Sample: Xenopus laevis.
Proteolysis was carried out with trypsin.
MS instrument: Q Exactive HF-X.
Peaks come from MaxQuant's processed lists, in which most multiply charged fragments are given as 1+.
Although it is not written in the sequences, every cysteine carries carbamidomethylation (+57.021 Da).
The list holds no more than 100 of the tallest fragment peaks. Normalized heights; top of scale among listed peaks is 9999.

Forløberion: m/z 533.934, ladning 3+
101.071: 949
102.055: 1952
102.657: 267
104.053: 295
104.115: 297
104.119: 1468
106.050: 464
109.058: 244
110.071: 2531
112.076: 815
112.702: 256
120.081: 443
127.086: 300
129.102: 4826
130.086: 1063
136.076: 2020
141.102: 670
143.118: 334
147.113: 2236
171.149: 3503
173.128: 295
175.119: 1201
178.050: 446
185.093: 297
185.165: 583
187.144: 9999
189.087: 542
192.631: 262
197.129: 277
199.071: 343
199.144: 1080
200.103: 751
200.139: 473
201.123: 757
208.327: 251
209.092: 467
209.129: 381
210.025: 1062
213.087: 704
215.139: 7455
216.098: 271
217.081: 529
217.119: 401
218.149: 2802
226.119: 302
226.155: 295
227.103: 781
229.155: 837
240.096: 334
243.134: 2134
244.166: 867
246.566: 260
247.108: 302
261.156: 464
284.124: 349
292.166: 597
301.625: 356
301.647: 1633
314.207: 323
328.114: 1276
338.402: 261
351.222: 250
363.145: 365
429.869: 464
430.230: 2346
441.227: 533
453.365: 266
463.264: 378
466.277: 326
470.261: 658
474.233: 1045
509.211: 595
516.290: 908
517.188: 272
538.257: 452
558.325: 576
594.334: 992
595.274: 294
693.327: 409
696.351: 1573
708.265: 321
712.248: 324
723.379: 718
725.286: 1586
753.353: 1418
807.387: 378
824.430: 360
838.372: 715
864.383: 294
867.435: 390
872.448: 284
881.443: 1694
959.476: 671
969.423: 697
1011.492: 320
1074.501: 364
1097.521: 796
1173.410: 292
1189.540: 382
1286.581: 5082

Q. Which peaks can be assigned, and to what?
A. y(1) (147.11), y(2) (218.15), y(4) (430.23), y(5) (558.33), y(8) (872.45), y(9) (959.48), y(10) (1074.50), y(11) (1189.54), y(11)++ (595.27), y(12) (1286.58), y(13)++ (693.33), b(2) (215.14), b(3) (314.21), y(1)-H2O (129.10), y(1)-NH3 (130.09), y(2)-H2O (200.14), y(2)-NH3 (201.12), b(2)-H2O (197.13), a(2) (187.14), internal-PDA (284.12), internal-PDD (328.11), Imm-E (102.06)

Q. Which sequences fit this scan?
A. TIVPDDSENAKPDAK
Confidence: firm

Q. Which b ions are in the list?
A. b2 and b3.

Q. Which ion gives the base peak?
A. m/z 187.144 represents a(2), namely the first 2 residues (TI), charge 1+, minus CO.

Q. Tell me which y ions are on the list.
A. y1, y2, y4, y5, y8, y9, y10, y11, y12 and y13.

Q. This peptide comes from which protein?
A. Snake toxin/toxin-like domain-containing protein (XELAEV_18045668mg, A0A974C165), residues 56 to 70.